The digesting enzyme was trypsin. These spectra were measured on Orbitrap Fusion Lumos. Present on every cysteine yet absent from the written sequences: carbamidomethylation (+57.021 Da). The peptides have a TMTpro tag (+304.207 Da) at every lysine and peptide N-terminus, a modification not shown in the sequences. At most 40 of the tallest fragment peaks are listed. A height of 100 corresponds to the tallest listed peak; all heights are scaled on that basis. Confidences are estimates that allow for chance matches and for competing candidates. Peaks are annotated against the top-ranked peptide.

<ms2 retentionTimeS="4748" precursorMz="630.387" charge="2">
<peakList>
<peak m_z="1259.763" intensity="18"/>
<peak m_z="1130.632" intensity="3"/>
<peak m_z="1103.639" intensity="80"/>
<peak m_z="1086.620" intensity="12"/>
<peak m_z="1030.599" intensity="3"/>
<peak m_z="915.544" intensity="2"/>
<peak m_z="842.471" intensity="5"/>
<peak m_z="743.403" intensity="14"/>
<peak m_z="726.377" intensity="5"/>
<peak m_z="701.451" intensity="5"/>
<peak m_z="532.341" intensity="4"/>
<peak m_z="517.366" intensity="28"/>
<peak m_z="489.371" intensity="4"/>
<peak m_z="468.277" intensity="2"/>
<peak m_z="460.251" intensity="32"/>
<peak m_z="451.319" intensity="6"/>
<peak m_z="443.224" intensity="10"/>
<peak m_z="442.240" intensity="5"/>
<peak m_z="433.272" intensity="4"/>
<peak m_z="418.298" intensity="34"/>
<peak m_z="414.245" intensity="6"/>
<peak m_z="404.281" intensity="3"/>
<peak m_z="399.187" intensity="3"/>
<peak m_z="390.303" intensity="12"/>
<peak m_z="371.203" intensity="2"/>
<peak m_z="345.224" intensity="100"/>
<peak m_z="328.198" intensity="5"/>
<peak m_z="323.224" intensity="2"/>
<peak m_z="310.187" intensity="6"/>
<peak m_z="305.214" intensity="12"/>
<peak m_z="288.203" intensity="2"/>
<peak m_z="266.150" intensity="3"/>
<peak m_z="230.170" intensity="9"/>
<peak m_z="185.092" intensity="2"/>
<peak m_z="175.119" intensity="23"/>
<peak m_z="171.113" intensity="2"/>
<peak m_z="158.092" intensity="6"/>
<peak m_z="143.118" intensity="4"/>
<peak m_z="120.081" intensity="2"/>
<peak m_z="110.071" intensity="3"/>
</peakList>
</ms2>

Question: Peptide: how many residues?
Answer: Residue count: 9.

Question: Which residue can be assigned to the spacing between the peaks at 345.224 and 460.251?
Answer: The spacing of 115.027 matches asparagine (N) with deamidation, whose residue mass is 115.027.

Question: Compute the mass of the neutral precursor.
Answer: Result 1258.759 Da; calc: (m/z − 1.00728) × 2.

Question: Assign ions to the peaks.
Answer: y1 +R at 175.119, y2 +I at 288.203, y3 +G at 345.224, y4 +N[+0.9840] at 460.251, y7 +PSV at 743.403, y8 +V at 842.471, b1 +L at 418.298, b2 +V at 517.366, b4 +PS at 701.451, b6 +VN[+0.9840] at 915.544, y1-17 at 158.092, y3-17 at 328.198, y4-18 at 442.240, y4-17 at 443.224, y7-17 at 726.377, a1 at 390.303, a2 at 489.371, parent at 1259.763, internal GI-28 at 143.118, internal GI at 171.113, internal PS at 185.092, internal PSVN[+0.9840] at 399.187, intact tag at 305.214

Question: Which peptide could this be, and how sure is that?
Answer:
- LVPSVN[+0.9840]GIR [99%]

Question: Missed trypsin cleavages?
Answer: None present.

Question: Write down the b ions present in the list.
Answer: b1, b2, b4 and b6.